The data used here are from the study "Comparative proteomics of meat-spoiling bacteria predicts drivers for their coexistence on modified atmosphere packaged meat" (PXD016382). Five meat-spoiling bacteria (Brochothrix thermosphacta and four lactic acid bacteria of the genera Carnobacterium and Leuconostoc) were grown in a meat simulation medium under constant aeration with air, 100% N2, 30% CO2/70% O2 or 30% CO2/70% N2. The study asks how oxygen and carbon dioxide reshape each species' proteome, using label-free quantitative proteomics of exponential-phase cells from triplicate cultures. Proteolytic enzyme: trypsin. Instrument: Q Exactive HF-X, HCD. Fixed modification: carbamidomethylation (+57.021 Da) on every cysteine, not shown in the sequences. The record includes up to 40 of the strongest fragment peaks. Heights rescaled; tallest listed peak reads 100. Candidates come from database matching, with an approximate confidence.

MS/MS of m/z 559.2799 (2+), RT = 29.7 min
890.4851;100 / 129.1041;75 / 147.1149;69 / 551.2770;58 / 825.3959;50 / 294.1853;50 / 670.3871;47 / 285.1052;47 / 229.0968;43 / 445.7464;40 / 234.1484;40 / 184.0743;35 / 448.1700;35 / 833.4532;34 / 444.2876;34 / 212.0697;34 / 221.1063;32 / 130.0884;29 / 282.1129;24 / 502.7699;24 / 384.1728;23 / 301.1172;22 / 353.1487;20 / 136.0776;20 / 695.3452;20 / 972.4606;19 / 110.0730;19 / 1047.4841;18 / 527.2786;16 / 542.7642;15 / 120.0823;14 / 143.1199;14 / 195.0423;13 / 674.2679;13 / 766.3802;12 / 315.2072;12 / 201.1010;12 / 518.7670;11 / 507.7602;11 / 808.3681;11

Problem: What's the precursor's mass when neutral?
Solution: Taking the proton mass 1.00728 off the m/z and then multiplying by 2 gives 1116.545 Da.

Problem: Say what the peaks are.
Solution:
* 147.11 = y1
* 234.15 = y2
* 444.29 = y4
* 670.39 = y6
* 833.45 = y7
* 285.11 = b2
* 448.17 = b3
* 674.27 = b5
* 129.10 = y1-H2O
* 130.09 = y1-NH3
* 221.11 = b2-CH4SO
* 384.17 = b3-CH4SO
* 527.28 = p-CH4SO²⁺
* 110.07 = Imm-H
* 136.08 = Imm-Y

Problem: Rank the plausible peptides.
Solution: M(ox)HYPEPISK (prob. 99%)

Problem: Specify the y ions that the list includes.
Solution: y1, y2, y4, y6 and y7.